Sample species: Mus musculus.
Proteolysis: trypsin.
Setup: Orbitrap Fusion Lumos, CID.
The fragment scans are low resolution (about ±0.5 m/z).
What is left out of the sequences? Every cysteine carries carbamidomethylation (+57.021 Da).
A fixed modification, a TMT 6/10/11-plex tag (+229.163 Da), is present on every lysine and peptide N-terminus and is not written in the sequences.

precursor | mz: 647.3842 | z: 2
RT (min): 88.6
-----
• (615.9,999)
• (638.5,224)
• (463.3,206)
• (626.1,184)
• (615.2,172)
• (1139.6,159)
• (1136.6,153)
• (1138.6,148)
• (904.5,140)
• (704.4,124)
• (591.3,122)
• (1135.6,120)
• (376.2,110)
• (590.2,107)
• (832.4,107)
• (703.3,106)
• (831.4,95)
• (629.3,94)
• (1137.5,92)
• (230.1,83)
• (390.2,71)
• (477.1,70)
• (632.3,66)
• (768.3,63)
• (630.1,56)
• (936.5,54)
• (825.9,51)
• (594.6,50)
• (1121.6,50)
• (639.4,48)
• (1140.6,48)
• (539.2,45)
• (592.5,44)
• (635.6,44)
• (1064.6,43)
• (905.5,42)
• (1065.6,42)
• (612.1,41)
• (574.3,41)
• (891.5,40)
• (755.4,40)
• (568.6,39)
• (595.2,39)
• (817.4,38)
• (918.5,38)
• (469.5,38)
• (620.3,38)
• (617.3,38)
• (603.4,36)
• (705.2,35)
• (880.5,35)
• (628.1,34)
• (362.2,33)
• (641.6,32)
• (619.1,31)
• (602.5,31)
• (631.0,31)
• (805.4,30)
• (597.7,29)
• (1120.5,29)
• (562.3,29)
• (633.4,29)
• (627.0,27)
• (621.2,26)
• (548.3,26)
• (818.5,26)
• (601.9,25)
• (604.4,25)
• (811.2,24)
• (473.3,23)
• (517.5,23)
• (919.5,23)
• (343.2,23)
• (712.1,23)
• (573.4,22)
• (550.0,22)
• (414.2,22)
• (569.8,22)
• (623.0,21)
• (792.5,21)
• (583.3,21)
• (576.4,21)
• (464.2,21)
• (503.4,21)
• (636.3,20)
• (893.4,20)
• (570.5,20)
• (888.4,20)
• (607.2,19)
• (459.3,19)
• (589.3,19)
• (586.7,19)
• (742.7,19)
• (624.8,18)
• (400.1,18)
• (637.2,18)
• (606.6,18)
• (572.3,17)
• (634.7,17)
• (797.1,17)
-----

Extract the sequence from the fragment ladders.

The precursor, m/z 647.3842 with charge state 2+, has neutral mass 1292.754 Da.

Take water plus a proton (19.018) as the start and read the y series from the C-terminus:
y1 376.2: +357.2 = K(+229.16)
y2 463.3: +87.1 = S
y3 591.3: +128.0 = Q
y4 704.4: +113.1 = L/I
y5 817.4: +113.0 = L/I
y6 904.5: +87.1 = S
Step from the last y ion to MH+: 389.3 = C(+57.02) with the terminal +229.16

b ladder as read from the N-terminus, with a proton (1.007) as the base:
b1 390.2: +389.2 = C(+57.02) with the terminal +229.16
b2 477.1: +86.9 = S
b3 590.2: +113.1 = L/I
b4 703.3: +113.1 = L/I
b5 831.4: +128.1 = Q
b6 918.5: +87.1 = S
What remains between the final b ion and the whole peptide (MH+, less water)? 357.3 = K(+229.16)

For the matched peptide, CSLLQSK, the calculated mass is 1292.753 Da. Caveat: nothing in these steps tells L from I.

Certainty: secure
Interpreted peaks: a1 = 362.2 | y1 = 376.2 | b1 = 390.2 | y2 = 463.3 | y2 13C = 464.2 | b2 = 477.1 | a3 = 562.3 | y3-NH3 = 574.3 | b3 = 590.2 | y3 = 591.3 | y3 13C = 592.5 | precursor-H2O²⁺ = 638.5 | b4 = 703.3 | y4 = 704.4 | y4 13C = 705.2 | y5 = 817.4 | y5 13C = 818.5 | b5 = 831.4 | y6 = 904.5 | y6 13C = 905.5 | b6 = 918.5 | b6 13C = 919.5